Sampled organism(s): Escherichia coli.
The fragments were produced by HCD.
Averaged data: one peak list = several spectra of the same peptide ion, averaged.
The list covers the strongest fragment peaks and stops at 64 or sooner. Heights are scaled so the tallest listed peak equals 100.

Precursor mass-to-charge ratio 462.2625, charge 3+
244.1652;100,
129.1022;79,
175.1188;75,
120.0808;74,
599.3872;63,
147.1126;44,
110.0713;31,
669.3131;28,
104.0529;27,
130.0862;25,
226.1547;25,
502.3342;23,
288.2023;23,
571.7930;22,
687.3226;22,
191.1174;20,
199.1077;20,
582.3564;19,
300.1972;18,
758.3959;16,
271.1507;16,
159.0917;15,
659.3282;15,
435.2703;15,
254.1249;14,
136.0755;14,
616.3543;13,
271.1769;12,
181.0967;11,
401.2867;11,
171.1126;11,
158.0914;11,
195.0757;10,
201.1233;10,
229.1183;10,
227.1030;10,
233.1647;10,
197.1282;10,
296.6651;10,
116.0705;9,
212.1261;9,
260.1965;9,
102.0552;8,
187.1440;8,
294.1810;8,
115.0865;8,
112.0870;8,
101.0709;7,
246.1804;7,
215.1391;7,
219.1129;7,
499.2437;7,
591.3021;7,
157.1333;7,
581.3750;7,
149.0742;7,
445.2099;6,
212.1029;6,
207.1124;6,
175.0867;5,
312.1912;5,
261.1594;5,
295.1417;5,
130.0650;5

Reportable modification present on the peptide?
No, none to report.

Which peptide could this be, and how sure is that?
{"NRPMTSVPTLIR": "high"}

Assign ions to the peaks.
imm M: 104.0529
imm R-17: 112.0870
y1-17: 158.0914
y1: 175.1188
b2-17: 254.1249
b2: 271.1507
y2-17: 271.1769
y2: 288.2023
internal PTL-18: 294.1810
y5^2+: 300.1972
internal PTL: 312.1912
y3: 401.2867
b4: 499.2437
y4: 502.3342
y5-18: 581.3750
y5-17: 582.3564
y5: 599.3872
a6: 659.3282
b6-18: 669.3131
b6: 687.3226

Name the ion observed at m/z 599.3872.
The annotation at m/z 599.3872 is y5, which stands for the last 5 residues (PTLIR), charge 1+.